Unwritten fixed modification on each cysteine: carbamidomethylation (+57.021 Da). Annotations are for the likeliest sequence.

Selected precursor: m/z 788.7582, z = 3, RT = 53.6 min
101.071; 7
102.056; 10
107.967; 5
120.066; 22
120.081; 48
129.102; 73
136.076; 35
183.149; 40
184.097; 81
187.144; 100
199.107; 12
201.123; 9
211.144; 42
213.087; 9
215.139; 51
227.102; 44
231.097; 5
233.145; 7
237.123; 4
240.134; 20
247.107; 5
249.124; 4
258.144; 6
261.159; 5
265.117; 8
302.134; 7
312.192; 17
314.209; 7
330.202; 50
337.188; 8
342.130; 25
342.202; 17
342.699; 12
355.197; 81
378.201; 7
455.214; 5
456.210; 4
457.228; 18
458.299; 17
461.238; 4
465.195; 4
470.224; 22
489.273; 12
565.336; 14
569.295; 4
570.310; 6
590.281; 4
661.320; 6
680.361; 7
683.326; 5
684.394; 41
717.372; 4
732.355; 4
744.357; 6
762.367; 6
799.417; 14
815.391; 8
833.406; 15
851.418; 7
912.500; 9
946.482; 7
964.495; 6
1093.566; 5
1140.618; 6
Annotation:
y1 +T	120.066
y2 +L	233.145
y3 +P	330.202
y4 +K	458.299
y6 +PE	684.394
y6(2+)	342.699
y7 +D	799.417
y8 +L	912.500
y9 +K[Succinyl]	1140.618
b2 +TL	215.139
b3 +Y	378.201
b8	851.418
b9 +L	964.495
y1-H2O	102.056
y3-H2O	312.192
y5-NH3	570.310
b4-H2O	461.238
b5-H2O	590.281
b6-H2O	661.320
b7-H2O	762.367
b8-H2O	833.406
b9-H2O	946.482
b10-H2O	1093.566
a2	187.144
int(PL-CO)	183.149
int(PE-CO)	199.107
int(PL)	211.144
int(DP)	213.087
int(PE)	227.102
int(TE)	231.097
int(YT-CO)	237.123
int(EK-H2O)	240.134
int(YT-H2O)	247.107
int(EK)	258.144
int(LF)	261.159
int(YT)	265.117
int(TEA)	302.134
int(IK[Succinyl]-CO)	314.209
int(PEK-H2O)	337.188
int(DPE)	342.130
int(IK[Succinyl])	342.202
int(PEK)	355.197
int(LDPE)	455.214
int(K[Succinyl]LD)	457.228
int(YTEA)	465.195
int(DPEK)	470.224
int(FIK[Succinyl])	489.273
int(PEKPL)	565.336
imm F	120.081
imm Y	136.076
Best match: TLYTEATALFIK[Succinyl]LDPEKPLT
Confidence: 99%
PTMs: succinylation on K12
Calculated monoisotopic mass: 2363.2512 Da
Mass error: +0.7 ppm
Matched intensity: 81%
Backbone bonds with an ion: 12 of 19
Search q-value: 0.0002
From protein: Acyl-coenzyme A thioesterase THEM4 (Them4, Q3UUI3)
Species: Mus musculus
Precursor neutral mass: 2363.253 Da

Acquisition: The analysed material came from Mus musculus. Experimental condition: strain: C57BL/6; material: brain tissue; treatment: sham (saline injection); time: 3 days after surgery; extract: succinyllysine-enriched peptides. Peptides were generated by digestion with trypsin. Which instrument and fragmentation? Q Exactive HF and HCD.